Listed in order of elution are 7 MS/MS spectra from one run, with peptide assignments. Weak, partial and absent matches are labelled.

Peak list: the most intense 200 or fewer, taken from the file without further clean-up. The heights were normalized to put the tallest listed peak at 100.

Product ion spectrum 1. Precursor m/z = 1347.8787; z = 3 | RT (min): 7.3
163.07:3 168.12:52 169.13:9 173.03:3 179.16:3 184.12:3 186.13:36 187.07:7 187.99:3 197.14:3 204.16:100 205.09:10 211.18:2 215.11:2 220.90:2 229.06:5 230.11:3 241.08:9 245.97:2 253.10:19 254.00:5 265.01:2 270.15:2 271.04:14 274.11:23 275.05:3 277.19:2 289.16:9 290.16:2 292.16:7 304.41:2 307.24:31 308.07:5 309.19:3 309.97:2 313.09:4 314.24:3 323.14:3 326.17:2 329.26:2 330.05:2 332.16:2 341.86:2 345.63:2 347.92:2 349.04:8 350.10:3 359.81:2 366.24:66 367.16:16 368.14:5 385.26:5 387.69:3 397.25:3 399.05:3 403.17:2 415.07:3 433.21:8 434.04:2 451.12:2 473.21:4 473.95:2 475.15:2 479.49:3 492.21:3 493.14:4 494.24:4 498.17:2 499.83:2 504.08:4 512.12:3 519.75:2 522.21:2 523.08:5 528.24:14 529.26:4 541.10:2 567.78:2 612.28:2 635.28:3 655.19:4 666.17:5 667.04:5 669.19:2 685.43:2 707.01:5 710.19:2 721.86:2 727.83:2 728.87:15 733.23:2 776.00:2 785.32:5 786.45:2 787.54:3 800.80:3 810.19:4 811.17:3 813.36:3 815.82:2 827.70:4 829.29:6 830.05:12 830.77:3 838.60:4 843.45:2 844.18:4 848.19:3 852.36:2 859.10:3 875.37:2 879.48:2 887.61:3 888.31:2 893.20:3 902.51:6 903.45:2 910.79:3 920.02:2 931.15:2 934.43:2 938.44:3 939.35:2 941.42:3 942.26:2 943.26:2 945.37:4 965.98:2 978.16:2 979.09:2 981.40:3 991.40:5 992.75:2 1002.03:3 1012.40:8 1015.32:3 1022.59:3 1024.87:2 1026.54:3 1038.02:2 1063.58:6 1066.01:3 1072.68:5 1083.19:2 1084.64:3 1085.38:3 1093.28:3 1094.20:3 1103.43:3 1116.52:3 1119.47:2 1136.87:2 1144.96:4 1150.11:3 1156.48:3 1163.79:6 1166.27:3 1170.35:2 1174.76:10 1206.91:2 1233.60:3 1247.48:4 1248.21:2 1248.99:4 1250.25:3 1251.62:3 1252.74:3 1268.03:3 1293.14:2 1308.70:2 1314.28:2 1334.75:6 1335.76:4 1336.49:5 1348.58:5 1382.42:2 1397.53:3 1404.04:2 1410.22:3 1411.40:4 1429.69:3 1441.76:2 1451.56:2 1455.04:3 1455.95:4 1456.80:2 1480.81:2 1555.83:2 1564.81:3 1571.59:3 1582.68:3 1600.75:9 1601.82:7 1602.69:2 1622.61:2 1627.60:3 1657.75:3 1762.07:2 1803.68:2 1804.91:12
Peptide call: no confident match

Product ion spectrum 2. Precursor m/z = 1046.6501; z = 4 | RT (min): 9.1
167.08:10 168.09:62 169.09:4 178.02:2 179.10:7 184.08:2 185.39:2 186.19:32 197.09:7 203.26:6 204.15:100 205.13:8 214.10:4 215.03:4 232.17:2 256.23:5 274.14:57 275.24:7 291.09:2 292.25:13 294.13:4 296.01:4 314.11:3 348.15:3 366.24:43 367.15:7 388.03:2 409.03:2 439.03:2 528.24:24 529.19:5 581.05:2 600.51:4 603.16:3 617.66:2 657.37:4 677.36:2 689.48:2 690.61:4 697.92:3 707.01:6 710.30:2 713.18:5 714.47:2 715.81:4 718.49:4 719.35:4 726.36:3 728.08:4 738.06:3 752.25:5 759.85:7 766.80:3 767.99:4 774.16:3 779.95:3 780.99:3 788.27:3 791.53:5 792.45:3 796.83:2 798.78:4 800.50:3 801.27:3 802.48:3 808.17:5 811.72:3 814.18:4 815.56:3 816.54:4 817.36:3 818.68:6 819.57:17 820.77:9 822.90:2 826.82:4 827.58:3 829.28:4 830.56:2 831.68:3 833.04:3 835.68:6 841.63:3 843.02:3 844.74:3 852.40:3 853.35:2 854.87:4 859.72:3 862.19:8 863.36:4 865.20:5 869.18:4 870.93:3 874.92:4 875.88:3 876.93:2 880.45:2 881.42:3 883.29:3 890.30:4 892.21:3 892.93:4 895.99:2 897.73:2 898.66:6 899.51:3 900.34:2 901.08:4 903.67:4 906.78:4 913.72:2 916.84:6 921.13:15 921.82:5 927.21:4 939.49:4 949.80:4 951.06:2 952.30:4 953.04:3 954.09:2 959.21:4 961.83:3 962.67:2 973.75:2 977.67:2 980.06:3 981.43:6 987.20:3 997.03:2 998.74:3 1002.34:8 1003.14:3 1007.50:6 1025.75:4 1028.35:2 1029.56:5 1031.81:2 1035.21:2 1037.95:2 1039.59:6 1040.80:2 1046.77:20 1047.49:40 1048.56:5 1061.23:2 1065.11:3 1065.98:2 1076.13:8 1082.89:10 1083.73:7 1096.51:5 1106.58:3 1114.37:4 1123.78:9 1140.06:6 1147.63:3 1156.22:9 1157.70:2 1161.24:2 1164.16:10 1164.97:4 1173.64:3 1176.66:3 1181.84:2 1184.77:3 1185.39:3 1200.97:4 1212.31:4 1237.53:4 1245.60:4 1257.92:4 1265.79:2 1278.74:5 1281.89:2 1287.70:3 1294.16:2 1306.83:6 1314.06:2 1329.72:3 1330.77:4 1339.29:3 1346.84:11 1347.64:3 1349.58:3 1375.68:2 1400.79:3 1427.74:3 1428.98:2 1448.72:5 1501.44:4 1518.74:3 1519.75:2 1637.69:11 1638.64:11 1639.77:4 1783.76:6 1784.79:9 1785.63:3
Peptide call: unassigned

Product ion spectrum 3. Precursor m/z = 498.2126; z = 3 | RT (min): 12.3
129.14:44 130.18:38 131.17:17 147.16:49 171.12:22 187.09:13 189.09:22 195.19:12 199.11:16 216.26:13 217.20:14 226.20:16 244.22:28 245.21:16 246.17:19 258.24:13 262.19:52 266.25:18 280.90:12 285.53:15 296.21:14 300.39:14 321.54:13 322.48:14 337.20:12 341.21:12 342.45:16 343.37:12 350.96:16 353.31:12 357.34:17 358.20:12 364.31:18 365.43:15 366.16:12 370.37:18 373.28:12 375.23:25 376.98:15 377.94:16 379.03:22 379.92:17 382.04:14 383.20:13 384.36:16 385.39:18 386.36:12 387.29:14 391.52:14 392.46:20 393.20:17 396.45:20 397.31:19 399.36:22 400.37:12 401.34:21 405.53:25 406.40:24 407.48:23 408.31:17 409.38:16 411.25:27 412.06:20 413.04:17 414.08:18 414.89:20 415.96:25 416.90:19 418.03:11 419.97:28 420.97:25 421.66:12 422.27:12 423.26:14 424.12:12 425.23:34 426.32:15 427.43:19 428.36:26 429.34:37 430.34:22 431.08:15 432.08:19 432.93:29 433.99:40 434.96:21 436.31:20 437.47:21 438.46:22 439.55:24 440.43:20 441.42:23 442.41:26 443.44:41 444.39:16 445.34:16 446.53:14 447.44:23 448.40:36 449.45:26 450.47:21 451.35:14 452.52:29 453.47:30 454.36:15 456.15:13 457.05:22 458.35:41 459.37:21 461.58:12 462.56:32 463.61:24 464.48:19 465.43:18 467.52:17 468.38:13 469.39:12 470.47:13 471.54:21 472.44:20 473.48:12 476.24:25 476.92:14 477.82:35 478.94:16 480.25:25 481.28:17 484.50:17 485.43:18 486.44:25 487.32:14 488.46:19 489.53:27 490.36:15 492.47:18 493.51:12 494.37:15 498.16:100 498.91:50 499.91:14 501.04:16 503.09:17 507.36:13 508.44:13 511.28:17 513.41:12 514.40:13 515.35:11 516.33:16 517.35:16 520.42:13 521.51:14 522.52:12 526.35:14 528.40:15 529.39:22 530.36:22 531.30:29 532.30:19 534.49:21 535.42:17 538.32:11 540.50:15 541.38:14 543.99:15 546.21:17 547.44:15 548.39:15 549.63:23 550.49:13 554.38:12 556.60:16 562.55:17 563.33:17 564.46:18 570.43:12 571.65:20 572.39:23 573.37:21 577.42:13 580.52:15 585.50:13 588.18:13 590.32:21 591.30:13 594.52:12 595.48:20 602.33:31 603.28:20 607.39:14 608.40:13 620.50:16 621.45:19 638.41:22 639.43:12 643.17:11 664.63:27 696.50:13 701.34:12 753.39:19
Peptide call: unidentified

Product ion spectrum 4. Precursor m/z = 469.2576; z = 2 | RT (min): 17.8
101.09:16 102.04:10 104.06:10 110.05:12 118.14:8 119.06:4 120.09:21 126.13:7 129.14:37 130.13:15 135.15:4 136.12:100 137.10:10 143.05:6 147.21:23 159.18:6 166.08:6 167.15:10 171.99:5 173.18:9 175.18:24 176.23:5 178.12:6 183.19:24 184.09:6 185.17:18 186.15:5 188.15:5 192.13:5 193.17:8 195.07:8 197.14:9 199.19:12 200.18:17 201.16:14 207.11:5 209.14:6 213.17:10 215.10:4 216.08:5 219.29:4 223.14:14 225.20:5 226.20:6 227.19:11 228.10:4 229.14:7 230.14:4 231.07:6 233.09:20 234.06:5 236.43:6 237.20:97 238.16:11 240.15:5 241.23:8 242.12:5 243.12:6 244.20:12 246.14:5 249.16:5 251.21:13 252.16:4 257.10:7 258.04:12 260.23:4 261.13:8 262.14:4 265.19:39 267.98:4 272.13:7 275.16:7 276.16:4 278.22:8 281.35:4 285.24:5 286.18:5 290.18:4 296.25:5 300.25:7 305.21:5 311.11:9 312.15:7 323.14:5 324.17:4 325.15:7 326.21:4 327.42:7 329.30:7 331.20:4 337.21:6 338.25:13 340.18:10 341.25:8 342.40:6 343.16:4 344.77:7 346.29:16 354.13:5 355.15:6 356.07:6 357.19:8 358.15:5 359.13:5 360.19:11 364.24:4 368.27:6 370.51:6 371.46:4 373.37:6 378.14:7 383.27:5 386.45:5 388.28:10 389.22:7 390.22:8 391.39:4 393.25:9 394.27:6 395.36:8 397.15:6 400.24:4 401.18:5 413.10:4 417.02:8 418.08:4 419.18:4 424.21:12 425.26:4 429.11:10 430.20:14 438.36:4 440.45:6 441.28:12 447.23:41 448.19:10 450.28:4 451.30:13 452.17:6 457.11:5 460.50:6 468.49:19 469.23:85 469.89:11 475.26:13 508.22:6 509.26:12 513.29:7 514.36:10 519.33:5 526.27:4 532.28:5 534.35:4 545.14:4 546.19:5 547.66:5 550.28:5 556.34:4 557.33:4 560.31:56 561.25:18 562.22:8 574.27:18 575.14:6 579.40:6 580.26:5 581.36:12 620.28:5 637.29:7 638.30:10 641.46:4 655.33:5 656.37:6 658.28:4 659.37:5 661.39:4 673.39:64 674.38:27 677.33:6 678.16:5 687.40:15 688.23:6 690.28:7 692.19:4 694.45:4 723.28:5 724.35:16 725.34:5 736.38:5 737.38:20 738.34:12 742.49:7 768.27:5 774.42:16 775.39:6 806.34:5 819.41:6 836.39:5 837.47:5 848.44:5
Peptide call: TYLISGQR, 0.65 / anything else, 0.35
Ion assignments:
136.12: Imm-Y
175.18: y1
237.20: a2
265.19: b2
360.19: y3 or b3-H2O
430.20: y4-NH3
447.23: y4
448.19: y4 M+1
560.31: y5
561.25: y5 M+1
673.39: y6
674.38: y6 M+1

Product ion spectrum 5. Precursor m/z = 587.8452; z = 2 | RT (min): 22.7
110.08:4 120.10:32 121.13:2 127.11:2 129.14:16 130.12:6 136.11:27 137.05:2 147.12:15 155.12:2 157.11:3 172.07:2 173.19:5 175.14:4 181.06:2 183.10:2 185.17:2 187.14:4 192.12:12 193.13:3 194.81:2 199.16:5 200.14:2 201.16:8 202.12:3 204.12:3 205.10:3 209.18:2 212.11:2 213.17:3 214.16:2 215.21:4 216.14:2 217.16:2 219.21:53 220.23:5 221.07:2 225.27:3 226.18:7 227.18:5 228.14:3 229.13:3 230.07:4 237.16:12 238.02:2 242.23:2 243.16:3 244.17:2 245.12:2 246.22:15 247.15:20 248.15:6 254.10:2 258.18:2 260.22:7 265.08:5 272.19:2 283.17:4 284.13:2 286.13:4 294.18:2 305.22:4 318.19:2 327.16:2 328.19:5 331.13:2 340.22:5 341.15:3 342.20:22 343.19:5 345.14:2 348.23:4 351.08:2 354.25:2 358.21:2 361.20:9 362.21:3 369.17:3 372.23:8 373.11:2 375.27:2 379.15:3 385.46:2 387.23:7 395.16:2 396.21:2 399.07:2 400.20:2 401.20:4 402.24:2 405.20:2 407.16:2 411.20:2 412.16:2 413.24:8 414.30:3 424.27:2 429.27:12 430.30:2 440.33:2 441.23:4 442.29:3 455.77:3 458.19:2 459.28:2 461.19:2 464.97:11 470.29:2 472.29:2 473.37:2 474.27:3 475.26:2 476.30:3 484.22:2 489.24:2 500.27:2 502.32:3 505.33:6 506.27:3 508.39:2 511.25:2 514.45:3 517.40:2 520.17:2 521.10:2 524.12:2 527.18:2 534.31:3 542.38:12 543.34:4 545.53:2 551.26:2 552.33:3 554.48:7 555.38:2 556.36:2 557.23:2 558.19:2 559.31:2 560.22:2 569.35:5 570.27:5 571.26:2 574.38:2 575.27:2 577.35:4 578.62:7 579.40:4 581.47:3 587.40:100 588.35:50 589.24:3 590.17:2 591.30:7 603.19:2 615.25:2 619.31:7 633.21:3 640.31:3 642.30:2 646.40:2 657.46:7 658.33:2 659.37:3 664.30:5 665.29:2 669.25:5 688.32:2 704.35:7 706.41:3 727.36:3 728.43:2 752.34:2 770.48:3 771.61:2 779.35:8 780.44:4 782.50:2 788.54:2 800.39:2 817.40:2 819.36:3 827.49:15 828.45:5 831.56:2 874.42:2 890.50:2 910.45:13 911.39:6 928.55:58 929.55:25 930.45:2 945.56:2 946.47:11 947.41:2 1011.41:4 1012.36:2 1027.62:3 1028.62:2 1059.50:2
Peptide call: FVTGLDIGPKK, 0.99
Precursor mass error: +0.1 ppm | Protein match: Integrin alpha-2 (Itga2, Q62469)
Ion assignments:
129.14: y1-H2O
147.12: y1
219.21: a2
247.15: b2
348.23: b3
372.23: y3
373.11: y3 M+1
387.23: b4-H2O
405.20: b4
429.27: y4
430.30: y4 M+1
464.97: y9++
500.27: b5-H2O
542.38: y5
543.34: y5 M+1
657.46: y6
658.33: y6 M+1
770.48: y7
827.49: y8
828.45: y8 M+1
928.55: y9
929.55: y9 M+1
1027.62: y10

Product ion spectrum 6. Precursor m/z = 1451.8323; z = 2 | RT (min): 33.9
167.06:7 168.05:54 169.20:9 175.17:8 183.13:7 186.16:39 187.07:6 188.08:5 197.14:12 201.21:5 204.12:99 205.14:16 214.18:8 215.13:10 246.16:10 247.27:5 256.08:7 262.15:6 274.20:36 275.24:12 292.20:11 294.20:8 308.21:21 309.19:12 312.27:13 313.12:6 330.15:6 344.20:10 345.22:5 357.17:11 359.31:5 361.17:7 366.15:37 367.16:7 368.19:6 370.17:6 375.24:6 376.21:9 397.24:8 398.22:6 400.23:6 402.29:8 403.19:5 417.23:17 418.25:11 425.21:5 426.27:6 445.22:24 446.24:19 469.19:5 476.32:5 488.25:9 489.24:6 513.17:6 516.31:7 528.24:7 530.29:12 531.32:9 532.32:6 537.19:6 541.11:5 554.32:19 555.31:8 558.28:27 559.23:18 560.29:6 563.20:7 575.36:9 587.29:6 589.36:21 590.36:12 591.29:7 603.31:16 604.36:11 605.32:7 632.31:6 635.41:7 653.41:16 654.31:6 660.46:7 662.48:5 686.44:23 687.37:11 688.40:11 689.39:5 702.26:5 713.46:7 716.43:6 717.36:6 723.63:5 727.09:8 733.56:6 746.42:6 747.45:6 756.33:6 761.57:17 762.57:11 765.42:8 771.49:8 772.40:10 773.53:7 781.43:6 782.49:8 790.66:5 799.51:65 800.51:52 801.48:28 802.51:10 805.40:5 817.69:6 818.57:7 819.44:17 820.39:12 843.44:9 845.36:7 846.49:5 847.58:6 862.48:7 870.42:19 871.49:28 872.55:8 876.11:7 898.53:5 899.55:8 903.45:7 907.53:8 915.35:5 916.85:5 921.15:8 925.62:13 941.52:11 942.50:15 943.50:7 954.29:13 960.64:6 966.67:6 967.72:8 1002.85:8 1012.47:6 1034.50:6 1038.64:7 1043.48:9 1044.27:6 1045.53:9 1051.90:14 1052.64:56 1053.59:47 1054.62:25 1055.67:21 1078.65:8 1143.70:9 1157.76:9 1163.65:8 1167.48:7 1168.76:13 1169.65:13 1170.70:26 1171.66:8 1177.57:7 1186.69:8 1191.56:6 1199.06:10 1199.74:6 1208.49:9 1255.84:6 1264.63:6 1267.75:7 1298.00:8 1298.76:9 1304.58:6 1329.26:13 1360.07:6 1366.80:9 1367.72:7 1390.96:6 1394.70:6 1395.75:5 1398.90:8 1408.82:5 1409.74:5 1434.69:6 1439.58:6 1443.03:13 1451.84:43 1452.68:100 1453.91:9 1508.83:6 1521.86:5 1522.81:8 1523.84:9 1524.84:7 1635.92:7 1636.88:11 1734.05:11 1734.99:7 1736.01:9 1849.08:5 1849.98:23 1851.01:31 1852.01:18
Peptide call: unknown

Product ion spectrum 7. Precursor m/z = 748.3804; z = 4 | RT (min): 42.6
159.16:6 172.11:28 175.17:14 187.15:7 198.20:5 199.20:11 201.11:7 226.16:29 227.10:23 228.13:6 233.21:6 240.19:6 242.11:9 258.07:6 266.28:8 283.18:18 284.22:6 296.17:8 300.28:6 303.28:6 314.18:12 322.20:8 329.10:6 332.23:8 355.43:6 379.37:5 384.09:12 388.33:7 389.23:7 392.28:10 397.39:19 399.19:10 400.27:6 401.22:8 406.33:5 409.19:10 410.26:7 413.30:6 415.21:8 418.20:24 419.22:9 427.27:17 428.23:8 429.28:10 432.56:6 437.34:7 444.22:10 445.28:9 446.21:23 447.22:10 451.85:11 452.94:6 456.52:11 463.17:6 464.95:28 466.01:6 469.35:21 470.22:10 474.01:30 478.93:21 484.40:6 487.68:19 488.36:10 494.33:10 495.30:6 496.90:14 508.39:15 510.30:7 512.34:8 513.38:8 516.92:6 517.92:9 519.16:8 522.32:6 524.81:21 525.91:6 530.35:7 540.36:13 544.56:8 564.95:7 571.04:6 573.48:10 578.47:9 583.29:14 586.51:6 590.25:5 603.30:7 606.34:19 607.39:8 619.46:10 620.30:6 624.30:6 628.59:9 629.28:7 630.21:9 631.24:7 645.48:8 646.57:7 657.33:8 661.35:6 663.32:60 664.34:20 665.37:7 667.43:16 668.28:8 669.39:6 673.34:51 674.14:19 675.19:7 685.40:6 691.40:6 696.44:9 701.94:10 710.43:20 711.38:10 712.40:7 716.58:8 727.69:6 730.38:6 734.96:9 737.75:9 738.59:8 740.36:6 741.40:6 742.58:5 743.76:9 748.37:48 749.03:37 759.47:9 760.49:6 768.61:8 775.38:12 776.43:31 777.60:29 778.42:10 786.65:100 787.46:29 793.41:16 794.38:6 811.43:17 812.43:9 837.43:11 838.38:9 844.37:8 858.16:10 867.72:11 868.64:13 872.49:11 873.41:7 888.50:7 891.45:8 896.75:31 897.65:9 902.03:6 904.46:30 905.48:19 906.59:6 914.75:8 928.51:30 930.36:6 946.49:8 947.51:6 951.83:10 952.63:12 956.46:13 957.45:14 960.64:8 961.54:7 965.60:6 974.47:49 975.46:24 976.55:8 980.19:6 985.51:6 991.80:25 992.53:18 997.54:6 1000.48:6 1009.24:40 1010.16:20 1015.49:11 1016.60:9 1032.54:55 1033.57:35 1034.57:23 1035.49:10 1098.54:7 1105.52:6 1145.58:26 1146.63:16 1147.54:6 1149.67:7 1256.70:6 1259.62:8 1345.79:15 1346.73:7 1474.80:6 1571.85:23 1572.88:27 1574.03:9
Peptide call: none found

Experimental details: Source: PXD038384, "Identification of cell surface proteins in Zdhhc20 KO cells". The sample is from Mus musculus. Cell surface proteins biotinylated with Sulfo-NHS-SS-biotin and enriched, then digested; about 1 µg loaded on Evotips and separated on an Evosep One (15 cm column, 44 min) coupled to an Orbitrap Fusion Lumos, positive mode, with ion trap CID MS2. Digest: trypsin. MS/MS on Orbitrap Fusion Lumos, fragmentation by HCD. Fragments were measured at unit resolution, so match them within 0.5 m/z.